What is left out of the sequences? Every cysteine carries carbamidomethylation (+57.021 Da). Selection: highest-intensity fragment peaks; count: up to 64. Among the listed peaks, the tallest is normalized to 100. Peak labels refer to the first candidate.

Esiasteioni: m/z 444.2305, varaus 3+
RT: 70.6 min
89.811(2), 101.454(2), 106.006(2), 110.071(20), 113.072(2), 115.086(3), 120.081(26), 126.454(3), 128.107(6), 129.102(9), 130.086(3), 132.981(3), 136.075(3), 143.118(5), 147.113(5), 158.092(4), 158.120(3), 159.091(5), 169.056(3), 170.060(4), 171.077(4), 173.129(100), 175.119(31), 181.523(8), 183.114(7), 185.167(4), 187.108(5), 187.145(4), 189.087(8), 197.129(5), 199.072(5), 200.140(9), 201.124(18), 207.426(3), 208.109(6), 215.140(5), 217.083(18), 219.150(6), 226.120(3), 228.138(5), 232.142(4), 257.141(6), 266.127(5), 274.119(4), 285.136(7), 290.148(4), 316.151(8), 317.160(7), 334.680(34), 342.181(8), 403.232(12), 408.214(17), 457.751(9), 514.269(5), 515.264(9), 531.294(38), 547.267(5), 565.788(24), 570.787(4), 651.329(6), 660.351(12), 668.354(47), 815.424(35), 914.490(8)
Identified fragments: 175.119 = y1; 290.148 = y2; 403.232 = y3; 531.294 = y4; 668.354 = y5; 334.680 = y5++; 815.424 = y6; 408.214 = y6++; 914.490 = y7; 457.751 = y7++; 515.264 = y8++; 565.788 = y9++; 201.124 = b2; 158.092 = y1-NH3; 514.269 = y4-NH3; 257.141 = y4-H2O++; 651.329 = y5-NH3; 183.114 = b2-H2O; 173.129 = a2; 187.145 = int. LT-CO; 189.087 = int. TD-CO; 197.129 = int. LT-H2O; 199.072 = int. TD-H2O; 215.140 = int. LT; 217.083 = int. TD; 266.127 = int. HQ; 285.136 = int. FH; 316.151 = int. TDV; 110.071 = Imm-H; 120.081 = Imm-F
Best match: SLTDVFHQIDR 99%
PTMs: none
Molecular formula: C58H91N17O19
Protein match: Protein phosphatase 2C domain-containing protein (TGME49_236260, S8ETD0)
Location: 534-544
Measured neutral mass: 1329.670 Da

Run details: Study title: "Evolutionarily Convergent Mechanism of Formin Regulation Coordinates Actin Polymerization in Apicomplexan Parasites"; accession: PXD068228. The sample derives from Toxoplasma gondii ME49. Experimental condition: strain: ME49; extract: in-gel tryptic digest. Enzyme: trypsin. Source instrument: Orbitrap Eclipse.